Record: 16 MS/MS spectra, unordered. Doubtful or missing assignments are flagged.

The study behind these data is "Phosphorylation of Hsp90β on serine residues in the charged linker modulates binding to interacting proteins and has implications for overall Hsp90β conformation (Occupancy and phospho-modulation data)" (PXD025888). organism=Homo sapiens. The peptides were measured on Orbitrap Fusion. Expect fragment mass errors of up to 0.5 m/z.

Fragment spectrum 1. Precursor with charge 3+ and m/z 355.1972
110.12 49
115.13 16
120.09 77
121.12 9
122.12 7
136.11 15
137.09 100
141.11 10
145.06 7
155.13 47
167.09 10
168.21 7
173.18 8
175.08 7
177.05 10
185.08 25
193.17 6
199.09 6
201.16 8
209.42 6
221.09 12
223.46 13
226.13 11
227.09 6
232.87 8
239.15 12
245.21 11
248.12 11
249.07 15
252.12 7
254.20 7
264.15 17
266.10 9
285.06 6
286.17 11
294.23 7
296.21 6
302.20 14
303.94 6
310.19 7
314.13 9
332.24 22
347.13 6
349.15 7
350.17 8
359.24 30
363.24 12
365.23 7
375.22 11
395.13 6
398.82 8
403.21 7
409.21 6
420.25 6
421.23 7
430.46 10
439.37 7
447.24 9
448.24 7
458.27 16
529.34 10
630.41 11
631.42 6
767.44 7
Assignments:
- 155.13: y1
- 302.20: y2
- 359.24: y3
- 458.27: y4
- 529.34: y5
- 630.41: y6
- 767.44: y7
- 137.09: y1-H2O
- 375.22: y7-H2O++
- 141.11: a2
- 110.12: imm(H)
- 120.09: imm(F)
Peptide candidates:
* APQHTAVGFK[+8.0142] [confident]

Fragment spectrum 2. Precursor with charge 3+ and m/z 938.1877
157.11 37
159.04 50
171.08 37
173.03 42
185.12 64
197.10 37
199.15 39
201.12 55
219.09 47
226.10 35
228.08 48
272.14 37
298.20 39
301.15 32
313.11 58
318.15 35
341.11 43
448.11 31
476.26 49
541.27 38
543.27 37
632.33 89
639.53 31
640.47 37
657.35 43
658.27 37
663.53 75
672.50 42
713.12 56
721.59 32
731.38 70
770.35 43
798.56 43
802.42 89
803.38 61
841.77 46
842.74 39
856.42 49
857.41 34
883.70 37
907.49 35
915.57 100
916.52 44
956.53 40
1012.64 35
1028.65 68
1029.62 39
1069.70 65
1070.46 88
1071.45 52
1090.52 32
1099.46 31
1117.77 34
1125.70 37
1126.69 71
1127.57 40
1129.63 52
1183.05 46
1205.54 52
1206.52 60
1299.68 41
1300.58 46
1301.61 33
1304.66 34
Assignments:
- 226.10: y2
- 313.11: y3
- 476.26: y4
- 632.33: y6
- 731.38: y7
- 802.42: y8
- 915.57: y9
- 1028.65: y10
- 1129.63: y11
- 1299.68: y13
- 219.09: b2
- 318.15: b3
- 1070.46: b9
- 672.50: b12++
- 159.04: imm(W)
- 916.52: y9 M+1
- 1029.62: y10 M+1
- 1071.45: b9 M+1
Peptide candidates:
* AFVTDWDK[+8.0142]VTATVAGLTLLAVGVYSAK[+8.0142] [confident]

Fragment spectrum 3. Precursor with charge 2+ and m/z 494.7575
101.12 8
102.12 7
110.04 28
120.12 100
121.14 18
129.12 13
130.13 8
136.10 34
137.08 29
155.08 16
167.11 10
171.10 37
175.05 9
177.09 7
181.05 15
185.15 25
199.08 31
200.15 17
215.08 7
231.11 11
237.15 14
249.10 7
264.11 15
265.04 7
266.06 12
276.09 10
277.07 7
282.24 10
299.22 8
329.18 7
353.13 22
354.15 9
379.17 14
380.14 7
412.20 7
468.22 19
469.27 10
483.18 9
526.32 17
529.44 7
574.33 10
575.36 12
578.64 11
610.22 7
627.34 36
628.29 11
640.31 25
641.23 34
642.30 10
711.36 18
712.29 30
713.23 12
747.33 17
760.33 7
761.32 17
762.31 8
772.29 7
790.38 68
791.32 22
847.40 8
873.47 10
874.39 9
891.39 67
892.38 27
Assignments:
- 185.15: y1
- 299.22: y2
- 412.20: y3
- 526.32: y4
- 627.34: y5
- 790.38: y6
- 891.39: y7
- 199.08: b2
- 167.11: y1-H2O
- 610.22: y5-NH3
- 772.29: y6-H2O
- 873.47: y7-H2O
- 181.05: b2-H2O
- 171.10: a2
- 136.10: imm(Y)
- 628.29: y5 M+1
- 791.32: y6 M+1
- 892.38: y7 M+1
Peptide candidates:
* PTYTNLNR[+10.0083] [confident]

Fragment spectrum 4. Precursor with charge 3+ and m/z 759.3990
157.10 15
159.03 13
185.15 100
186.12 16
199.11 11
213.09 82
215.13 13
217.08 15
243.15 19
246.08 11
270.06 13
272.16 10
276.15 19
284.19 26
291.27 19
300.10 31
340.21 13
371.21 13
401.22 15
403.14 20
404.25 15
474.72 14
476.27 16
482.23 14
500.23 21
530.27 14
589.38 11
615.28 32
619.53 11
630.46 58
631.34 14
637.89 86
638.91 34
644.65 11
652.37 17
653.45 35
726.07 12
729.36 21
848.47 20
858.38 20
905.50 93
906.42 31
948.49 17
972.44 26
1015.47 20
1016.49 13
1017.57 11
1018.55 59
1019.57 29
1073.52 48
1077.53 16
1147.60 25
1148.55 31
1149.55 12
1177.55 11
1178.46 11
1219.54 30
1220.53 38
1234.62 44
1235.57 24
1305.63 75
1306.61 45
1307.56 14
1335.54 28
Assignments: -
Peptide candidates: no confident match

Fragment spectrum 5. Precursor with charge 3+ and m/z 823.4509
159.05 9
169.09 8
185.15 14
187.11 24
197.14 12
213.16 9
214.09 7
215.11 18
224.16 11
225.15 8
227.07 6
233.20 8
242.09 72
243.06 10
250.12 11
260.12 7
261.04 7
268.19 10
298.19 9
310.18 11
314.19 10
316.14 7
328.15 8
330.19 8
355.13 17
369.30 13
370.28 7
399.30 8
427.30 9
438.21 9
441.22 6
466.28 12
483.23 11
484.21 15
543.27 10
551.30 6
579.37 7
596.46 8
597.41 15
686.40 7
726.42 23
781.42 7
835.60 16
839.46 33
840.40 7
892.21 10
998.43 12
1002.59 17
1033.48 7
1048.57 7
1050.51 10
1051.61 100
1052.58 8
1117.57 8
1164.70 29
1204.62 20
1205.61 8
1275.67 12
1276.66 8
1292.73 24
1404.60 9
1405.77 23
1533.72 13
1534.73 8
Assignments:
- 268.19: y2
- 369.30: y3
- 185.15: y3++
- 484.21: y4
- 597.41: y5
- 726.42: y6
- 839.46: y7
- 1002.59: y8
- 1117.57: y9
- 1204.62: y10
- 1275.67: y11
- 1404.60: y12
- 1533.72: y13
- 835.60: y14++
- 892.21: y15++
- 998.43: y17++
- 1048.57: y18++
- 159.05: b2
- 260.12: b3
- 187.11: b4++
- 686.40: b7
- 1050.51: b19++
- 250.12: y2-H2O
- 466.28: y4-H2O
- 579.37: y5-H2O
- 242.09: b3-H2O
- 355.13: b4-H2O
- 781.42: b8-H2O
- 840.40: y7 M+1
- 1205.61: y10 M+1
- 1276.66: y11 M+1
- 1534.73: y13 M+1
Peptide candidates:
* GTTITLVLK[+8.0142]EEASDYLELDTIK[+8.0142] [confident]

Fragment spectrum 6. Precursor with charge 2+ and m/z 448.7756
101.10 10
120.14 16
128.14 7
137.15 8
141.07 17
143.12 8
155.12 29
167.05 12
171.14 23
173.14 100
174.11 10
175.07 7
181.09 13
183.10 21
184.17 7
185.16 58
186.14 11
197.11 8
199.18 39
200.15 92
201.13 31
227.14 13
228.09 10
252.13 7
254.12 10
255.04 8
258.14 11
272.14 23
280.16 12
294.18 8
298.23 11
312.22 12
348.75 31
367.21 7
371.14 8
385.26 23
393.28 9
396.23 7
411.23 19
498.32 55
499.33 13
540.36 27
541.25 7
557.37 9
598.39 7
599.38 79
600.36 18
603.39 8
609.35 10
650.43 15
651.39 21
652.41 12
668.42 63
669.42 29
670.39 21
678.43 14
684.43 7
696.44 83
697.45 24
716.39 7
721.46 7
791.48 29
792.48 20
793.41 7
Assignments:
- 185.16: y1
- 272.14: y2
- 385.26: y3
- 498.32: y4
- 599.38: y5
- 696.44: y6
- 348.75: y6++
- 298.23: b3
- 167.05: y1-H2O
- 254.12: y2-H2O
- 367.21: y3-H2O
- 678.43: y6-H2O
- 791.48: y7-H2O
- 396.23: y7-H2O++
- 183.10: b2-H2O
- 280.16: b3-H2O
- 173.14: a2
- 371.14: a4
- 684.43: a7
- 499.33: y4 M+1
- 600.36: y5 M+1
- 697.45: y6 M+1
Peptide candidates:
* SIPTLISR[+10.0083] [confident]

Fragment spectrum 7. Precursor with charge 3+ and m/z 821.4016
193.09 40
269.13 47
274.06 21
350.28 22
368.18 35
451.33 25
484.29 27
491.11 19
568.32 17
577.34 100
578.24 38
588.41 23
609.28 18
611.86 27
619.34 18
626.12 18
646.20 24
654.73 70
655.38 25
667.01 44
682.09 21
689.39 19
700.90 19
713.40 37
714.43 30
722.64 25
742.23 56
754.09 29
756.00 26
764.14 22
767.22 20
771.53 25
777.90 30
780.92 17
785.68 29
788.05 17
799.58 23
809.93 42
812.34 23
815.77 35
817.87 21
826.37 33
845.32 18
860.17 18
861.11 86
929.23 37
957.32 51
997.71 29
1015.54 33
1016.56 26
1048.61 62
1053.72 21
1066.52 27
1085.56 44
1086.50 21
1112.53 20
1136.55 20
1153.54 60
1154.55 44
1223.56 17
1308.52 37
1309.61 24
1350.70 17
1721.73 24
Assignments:
- 484.29: y5
- 713.40: y7
- 826.37: y8
- 957.32: y9
- 1085.56: y10
- 1350.70: y12
- 812.34: y15++
- 861.11: y16++
- 929.23: y17++
- 997.71: y18++
- 269.13: b2
- 368.18: b3
- 1112.53: b10
- 689.39: b12++
- 667.01: y12-H2O++
- 1223.56: b11-NH3
- 809.93: b14-H2O++
- 611.86: y11++ or b11-H2O++
- 815.77: precursor-H2O+++
- 1086.50: y10 M+1
Peptide candidates:
* HMVTHK[+8.0142]PGTDQHQMLTQGAGNR[+10.0083] [confident]

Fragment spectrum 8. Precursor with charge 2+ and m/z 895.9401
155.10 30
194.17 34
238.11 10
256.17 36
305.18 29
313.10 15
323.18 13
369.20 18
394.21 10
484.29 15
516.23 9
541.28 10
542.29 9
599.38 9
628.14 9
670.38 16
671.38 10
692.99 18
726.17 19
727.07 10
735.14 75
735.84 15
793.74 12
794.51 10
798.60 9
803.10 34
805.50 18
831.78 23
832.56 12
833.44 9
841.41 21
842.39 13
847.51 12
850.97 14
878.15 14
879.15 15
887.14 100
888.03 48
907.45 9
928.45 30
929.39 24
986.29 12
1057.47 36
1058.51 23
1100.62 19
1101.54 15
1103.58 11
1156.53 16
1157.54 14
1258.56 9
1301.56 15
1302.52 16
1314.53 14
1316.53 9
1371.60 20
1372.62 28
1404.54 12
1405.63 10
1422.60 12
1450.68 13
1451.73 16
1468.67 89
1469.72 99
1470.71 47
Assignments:
- 155.10: y1
- 256.17: y2
- 369.20: y3
- 484.29: y4
- 670.38: y6
- 841.41: y8
- 928.45: y9
- 1057.47: y10
- 1156.53: y11
- 1314.53: y13
- 1371.60: y14
- 1468.67: y15
- 735.14: y15++
- 803.10: y16++
- 323.18: b3
- 1422.60: b15
- 238.11: y2-H2O
- 1450.68: y15-H2O
- 305.18: b3-H2O
- 516.23: b6-H2O
- 1103.58: b12-H2O
- 1404.54: b15-H2O
- 887.14: precursor-H2O++
- 842.39: y8 M+1
- 1058.51: y10 M+1
- 1157.54: y11 M+1
- 1405.63: b15-H2O M+1
- 1469.72: y15 M+1
Peptide candidates:
* EGK[+8.0142]PGGTVESGNGEDLTK[+8.0142] [confident]

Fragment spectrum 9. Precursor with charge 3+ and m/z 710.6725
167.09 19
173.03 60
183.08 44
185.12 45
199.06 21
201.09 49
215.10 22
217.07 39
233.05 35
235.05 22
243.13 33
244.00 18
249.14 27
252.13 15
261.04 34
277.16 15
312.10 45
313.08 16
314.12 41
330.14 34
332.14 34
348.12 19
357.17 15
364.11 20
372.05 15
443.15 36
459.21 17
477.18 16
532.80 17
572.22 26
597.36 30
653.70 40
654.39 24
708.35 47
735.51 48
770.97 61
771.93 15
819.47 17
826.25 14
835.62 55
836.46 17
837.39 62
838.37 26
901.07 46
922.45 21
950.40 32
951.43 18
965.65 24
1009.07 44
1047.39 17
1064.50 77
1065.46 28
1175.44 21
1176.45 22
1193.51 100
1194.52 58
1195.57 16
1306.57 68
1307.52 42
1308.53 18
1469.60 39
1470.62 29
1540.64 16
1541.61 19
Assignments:
- 185.12: y1
- 314.12: y2
- 443.15: y3
- 572.22: y4
- 708.35: y5
- 837.39: y6
- 950.40: y7
- 1064.50: y8
- 532.80: y8++
- 1193.51: y9
- 597.36: y9++
- 1306.57: y10
- 653.70: y10++
- 1469.60: y11
- 735.51: y11++
- 1540.64: y12
- 770.97: y12++
- 835.62: y13++
- 901.07: y14++
- 965.65: y15++
- 1009.07: y16++
- 201.09: b2
- 330.14: b3
- 167.09: y1-H2O
- 183.08: b2-H2O
- 312.10: b3-H2O
- 173.03: a2
- 838.37: y6 M+1
- 951.43: y7 M+1
- 1065.46: y8 M+1
- 1194.52: y9 M+1
- 1307.52: y10 M+1
- 1470.62: y11 M+1
Peptide candidates:
* LSEMEAYLENIEK[+8.0142]EEER[+10.0083] [confident]

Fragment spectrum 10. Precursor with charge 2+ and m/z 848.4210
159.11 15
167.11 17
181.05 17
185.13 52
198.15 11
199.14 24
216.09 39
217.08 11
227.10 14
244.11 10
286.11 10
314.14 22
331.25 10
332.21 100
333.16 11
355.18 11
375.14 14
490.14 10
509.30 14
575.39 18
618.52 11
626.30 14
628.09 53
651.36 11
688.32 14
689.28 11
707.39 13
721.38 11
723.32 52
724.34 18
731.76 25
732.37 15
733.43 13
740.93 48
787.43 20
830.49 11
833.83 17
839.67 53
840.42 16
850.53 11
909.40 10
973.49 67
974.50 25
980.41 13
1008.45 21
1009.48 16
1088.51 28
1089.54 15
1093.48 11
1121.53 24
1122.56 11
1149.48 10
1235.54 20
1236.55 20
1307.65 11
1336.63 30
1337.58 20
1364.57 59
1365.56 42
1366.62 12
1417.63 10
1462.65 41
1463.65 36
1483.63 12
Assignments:
- 185.13: y1
- 332.21: y2
- 575.39: y4
- 688.32: y5
- 787.43: y6
- 973.49: y7
- 1088.51: y8
- 628.09: y9++
- 740.93: y11++
- 216.09: b2
- 723.32: b6
- 909.40: b7
- 1008.45: b8
- 1121.53: b9
- 1235.54: b10
- 1364.57: b11
- 167.11: y1-H2O
- 314.14: y2-H2O
- 198.15: b2-H2O
- 199.14: b2-NH3
- 1336.63: a11
- 839.67: precursor-H2O++
- 159.11: imm(W)
- 724.34: b6 M+1
- 974.50: y7 M+1
- 1009.48: b8 M+1
- 1089.54: y8 M+1
- 1122.56: b9 M+1
- 1236.55: b10 M+1
- 1365.56: b11 M+1
Peptide candidates:
* SQPER[+10.0083]DWVLNEFR[+10.0083] [confident]

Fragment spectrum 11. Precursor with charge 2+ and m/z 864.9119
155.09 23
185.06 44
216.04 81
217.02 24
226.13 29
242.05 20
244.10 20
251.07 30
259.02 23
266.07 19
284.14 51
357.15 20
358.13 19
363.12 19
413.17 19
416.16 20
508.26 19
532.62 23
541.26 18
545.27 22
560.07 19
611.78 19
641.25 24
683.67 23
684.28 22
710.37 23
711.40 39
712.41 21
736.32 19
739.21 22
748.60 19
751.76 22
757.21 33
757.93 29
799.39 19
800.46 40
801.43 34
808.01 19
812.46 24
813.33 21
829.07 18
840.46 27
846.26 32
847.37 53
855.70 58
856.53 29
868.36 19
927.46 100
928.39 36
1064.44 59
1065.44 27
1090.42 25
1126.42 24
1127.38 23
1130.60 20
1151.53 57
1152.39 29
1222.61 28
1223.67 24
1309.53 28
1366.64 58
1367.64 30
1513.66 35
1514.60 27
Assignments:
- 185.06: y1
- 284.14: y2
- 413.17: y3
- 541.26: y4
- 711.40: y6
- 840.46: y7
- 927.46: y8
- 1064.44: y9
- 532.62: y9++
- 1151.53: y10
- 1222.61: y11
- 611.78: y11++
- 1309.53: y12
- 1366.64: y13
- 684.28: y13++
- 1513.66: y14
- 757.21: y14++
- 216.04: b2
- 363.12: b3
- 545.27: b11++
- 266.07: y2-H2O
- 812.46: y15-H2O++
- 855.70: precursor-H2O++
- 712.41: y6 M+1
- 928.39: y8 M+1
- 1065.44: y9 M+1
- 1152.39: y10 M+1
- 1223.67: y11 M+1
- 1367.64: y13 M+1
- 1514.60: y14 M+1
Peptide candidates:
* SQFGSASHSEAVQEVR[+10.0083] [confident]

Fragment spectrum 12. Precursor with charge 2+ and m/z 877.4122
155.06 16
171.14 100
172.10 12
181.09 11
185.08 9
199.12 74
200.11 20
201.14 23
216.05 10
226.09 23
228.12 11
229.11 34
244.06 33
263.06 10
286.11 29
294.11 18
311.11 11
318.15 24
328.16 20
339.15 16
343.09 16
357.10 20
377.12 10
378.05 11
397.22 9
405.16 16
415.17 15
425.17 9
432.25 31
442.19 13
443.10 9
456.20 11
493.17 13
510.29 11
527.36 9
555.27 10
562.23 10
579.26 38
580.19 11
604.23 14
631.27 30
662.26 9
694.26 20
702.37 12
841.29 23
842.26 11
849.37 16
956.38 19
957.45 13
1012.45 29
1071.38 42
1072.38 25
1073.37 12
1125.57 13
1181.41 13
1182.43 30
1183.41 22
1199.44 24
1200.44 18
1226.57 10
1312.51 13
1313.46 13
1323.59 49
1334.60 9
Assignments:
- 155.06: y1
- 318.15: y2
- 432.25: y3
- 579.26: y4
- 694.26: y5
- 841.29: y6
- 956.38: y7
- 1071.38: y8
- 1199.44: y9
- 1312.51: y10
- 199.12: b2
- 328.16: b3
- 442.19: b4
- 555.27: b5
- 415.17: y3-NH3
- 562.23: y4-NH3
- 1181.41: y9-H2O
- 1182.43: y9-NH3
- 181.09: b2-H2O
- 425.17: b4-NH3
- 171.14: a2
- 527.36: a5 or y8-H2O++
- 580.19: y4 M+1
- 842.26: y6 M+1
- 957.45: y7 M+1
- 1072.38: y8 M+1
- 1183.41: y9-NH3 M+1
- 1200.44: y9 M+1
- 1313.46: y10 M+1
Peptide candidates:
* VVENLQDDFDFNYK[+8.0142] [confident]

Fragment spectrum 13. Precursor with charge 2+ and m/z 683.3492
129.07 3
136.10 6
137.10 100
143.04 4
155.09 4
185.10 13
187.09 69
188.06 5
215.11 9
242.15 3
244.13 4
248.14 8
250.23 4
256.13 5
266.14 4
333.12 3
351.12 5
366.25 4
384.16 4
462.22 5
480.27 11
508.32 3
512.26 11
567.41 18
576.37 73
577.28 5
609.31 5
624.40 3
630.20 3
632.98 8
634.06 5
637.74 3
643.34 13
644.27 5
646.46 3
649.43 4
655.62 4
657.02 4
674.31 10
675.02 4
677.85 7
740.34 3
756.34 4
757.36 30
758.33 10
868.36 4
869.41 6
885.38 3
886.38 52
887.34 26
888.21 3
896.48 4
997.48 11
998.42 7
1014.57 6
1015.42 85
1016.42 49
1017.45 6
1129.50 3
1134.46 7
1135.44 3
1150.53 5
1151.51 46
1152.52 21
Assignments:
- 185.10: y1
- 256.13: y2
- 384.16: y3
- 512.26: y4
- 643.34: y5
- 757.36: y6
- 886.38: y7
- 1015.42: y8
- 508.32: y8++
- 1151.51: y9
- 576.37: y9++
- 632.98: y10++
- 215.11: b2
- 351.12: b3
- 480.27: b4
- 609.31: b5
- 366.25: y3-H2O
- 740.34: y6-NH3
- 868.36: y7-H2O
- 869.41: y7-NH3
- 997.48: y8-H2O
- 1134.46: y9-NH3
- 567.41: y9-H2O++
- 333.12: b3-H2O
- 462.22: b4-H2O
- 187.09: a2
- 674.31: precursor-H2O++
- 644.27: y5 M+1
- 758.33: y6 M+1
- 887.34: y7 M+1
- 1016.42: y8 M+1
- 1135.44: y9-NH3 M+1
- 1152.52: y9 M+1
Peptide candidates:
* TLK[+8.0142]EENMQQAR[+10.0083] [confident]

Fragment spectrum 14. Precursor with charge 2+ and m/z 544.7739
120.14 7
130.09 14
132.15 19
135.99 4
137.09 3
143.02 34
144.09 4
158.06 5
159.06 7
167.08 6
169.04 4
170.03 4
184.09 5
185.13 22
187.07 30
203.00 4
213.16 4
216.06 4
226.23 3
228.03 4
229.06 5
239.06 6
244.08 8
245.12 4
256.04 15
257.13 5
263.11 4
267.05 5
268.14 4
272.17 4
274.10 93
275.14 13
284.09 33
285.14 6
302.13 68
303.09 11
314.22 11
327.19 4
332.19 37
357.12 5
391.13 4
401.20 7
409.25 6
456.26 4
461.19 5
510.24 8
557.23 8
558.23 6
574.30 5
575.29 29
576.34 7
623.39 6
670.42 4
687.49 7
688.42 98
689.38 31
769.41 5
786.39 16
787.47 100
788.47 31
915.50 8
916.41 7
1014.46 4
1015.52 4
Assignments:
- 185.13: y1
- 332.19: y2
- 461.19: y3
- 575.29: y4
- 688.42: y5
- 787.47: y6
- 302.13: b2
- 401.20: b3
- 167.08: y1-H2O
- 314.22: y2-H2O
- 557.23: y4-H2O
- 670.42: y5-H2O
- 769.41: y6-H2O
- 284.09: b2-H2O
- 274.10: a2
- 120.14: imm(F)
- 159.06: imm(W)
- 576.34: y4 M+1
- 689.38: y5 M+1
- 788.47: y6 M+1
Peptide candidates:
* DWVLNEFR[+10.0083] [confident]

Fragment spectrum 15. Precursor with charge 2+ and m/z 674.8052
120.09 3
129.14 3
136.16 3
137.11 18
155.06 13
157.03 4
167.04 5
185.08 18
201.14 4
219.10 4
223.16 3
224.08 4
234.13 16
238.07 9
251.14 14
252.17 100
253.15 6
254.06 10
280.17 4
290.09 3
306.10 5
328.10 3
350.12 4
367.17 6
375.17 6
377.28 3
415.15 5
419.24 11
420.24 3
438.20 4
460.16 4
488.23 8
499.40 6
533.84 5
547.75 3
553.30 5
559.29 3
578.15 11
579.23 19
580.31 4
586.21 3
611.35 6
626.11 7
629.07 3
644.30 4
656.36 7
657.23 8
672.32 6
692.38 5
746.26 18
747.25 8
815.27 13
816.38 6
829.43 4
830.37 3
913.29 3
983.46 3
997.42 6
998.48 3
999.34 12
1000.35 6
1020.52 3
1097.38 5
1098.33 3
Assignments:
- 155.06: y1
- 252.17: y2
- 367.17: y3
- 579.23: y5
- 692.38: y6
- 829.43: y7
- 415.15: y7++
- 997.42: y9
- 185.08: b2
- 657.23: b6
- 1097.38: b10
- 137.11: y1-H2O
- 234.13: y2-H2O
- 350.12: y3-NH3
- 167.04: b2-H2O
- 254.06: b3-H3PO4
- 559.29: b6-H3PO4
- 280.17: b6-H3PO4++
- 672.32: b7-H3PO4
- 999.34: b10-H3PO4
- 157.03: a2
- 580.31: y5 M+1
- 998.48: y9 M+1
- 1000.35: b10-H3PO4 M+1
- 1098.33: b10 M+1
Peptide candidates:
* SPS[+79.9663]PAHLPDDPK[+8.0142] [probable]

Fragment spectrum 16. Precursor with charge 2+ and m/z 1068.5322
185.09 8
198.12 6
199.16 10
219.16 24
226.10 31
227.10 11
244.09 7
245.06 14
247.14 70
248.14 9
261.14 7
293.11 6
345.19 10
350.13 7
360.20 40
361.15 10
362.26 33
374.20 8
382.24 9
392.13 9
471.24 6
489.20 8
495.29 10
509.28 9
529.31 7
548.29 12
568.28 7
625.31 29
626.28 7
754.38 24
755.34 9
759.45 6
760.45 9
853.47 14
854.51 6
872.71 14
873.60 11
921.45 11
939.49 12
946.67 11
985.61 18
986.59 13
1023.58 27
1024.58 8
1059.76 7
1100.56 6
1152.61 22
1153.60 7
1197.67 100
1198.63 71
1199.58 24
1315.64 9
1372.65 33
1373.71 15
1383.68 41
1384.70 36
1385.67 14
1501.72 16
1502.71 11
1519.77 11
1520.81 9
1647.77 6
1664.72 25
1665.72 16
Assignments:
- 185.09: y1
- 529.31: y4
- 759.45: y6
- 872.71: y7
- 985.61: y8
- 1100.56: y9
- 1197.67: y10
- 1383.68: y11
- 1519.77: y12
- 760.45: y12++
- 1647.77: y13
- 946.67: y15++
- 245.06: b2
- 392.13: b3
- 489.20: b4
- 939.49: b7
- 374.20: b3-H2O
- 471.24: b4-H2O
- 921.45: b7-H2O
- 1059.76: precursor-H2O++
- 986.59: y8 M+1
- 1198.63: y10 M+1
- 1384.70: y11 M+1
- 1520.81: y12 M+1
Peptide candidates:
* EDFPQK[+8.0142]WPDLLTEMVNR[+10.0083] [confident]